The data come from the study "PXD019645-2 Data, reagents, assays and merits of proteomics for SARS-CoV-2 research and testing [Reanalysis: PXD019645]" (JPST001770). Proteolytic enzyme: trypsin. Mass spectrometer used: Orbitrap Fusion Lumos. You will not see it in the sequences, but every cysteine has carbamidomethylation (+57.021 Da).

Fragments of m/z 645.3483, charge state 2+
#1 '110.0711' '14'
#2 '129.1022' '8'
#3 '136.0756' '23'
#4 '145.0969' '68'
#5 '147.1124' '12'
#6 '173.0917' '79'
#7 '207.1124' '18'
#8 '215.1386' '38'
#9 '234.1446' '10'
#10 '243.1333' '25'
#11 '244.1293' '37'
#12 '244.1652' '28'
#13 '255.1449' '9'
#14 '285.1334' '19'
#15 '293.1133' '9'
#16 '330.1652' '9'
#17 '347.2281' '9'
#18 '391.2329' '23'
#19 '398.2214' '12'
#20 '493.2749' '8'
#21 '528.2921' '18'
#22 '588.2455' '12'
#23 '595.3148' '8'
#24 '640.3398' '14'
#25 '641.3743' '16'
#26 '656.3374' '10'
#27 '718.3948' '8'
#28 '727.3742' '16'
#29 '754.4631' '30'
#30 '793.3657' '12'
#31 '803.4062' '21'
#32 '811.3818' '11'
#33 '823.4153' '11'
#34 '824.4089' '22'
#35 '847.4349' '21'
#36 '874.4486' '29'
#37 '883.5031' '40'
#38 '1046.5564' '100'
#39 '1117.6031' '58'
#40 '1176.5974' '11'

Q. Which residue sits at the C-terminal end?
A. Lysine, symbol K.

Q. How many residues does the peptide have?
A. A total of 11 residues.

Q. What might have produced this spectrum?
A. TAAYELLHFPK [confident, 99%]

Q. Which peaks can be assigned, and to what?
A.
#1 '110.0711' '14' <immonium H>
#2 '129.1022' '8' <y1-H2O>
#3 '136.0756' '23' <immonium Y>
#4 '145.0969' '68' <a2>
#5 '147.1124' '12' <y1>
#6 '173.0917' '79' <b2>
#7 '207.1124' '18' <none>
#8 '215.1386' '38' <int(EL-CO)>
#9 '234.1446' '10' <none>
#10 '243.1333' '25' <int(EL)>
#11 '244.1293' '37' <b3>
#12 '244.1652' '28' <y2>
#13 '255.1449' '9' <none>
#14 '285.1334' '19' <int(HF)>
#15 '293.1133' '9' <int(YE)>
#16 '330.1652' '9' <none>
#17 '347.2281' '9' <none>
#18 '391.2329' '23' <y3>
#19 '398.2214' '12' <none>
#20 '493.2749' '8' <int(ELLH)>
#21 '528.2921' '18' <y4>
#22 '588.2455' '12' <none>
#23 '595.3148' '8' <none>
#24 '640.3398' '14' <none>
#25 '641.3743' '16' <y5>
#26 '656.3374' '10' <none>
#27 '718.3948' '8' <none>
#28 '727.3742' '16' <none>
#29 '754.4631' '30' <y6>
#30 '793.3657' '12' <none>
#31 '803.4062' '21' <none>
#32 '811.3818' '11' <none>
#33 '823.4153' '11' <none>
#34 '824.4089' '22' <none>
#35 '847.4349' '21' <none>
#36 '874.4486' '29' <none>
#37 '883.5031' '40' <y7>
#38 '1046.5564' '100' <y8>
#39 '1117.6031' '58' <y9>
#40 '1176.5974' '11' <none>

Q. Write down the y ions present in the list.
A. y1, y2, y3, y4, y5, y6, y7, y8 and y9.

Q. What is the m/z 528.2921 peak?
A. The ion y4 gives the peak at m/z 528.2921; it corresponds to the last 4 residues (HFPK), charge 1+.